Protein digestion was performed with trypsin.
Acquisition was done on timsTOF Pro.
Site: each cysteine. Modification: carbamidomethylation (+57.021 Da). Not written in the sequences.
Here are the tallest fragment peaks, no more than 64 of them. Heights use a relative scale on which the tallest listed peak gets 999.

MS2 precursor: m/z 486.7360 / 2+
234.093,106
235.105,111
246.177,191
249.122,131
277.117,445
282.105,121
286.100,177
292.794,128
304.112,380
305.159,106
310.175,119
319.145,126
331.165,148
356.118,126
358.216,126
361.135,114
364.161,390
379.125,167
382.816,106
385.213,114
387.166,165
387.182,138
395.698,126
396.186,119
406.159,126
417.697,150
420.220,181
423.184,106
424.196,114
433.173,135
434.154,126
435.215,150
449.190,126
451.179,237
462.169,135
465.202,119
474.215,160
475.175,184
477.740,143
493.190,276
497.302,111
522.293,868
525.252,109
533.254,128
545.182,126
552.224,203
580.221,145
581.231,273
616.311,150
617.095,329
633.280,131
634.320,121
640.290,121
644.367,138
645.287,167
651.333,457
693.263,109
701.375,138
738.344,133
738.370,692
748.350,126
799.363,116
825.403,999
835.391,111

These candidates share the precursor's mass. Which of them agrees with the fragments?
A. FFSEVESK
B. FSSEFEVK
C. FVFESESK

B (FSSEFEVK).

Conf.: very high
Annotated peaks: y_2 at 246.18, y_4 at 522.29, y_5 at 651.33, y_6 at 738.37, y_7 at 825.40, b_2 at 235.11, b_4 at 451.18, y_5-NH3 at 634.32, b_4-H2O at 433.17, a_4 at 423.18, parent-H2O++ at 477.74, internal-SSE at 304.11, internal-EFE at 406.16, internal-SEFE at 493.19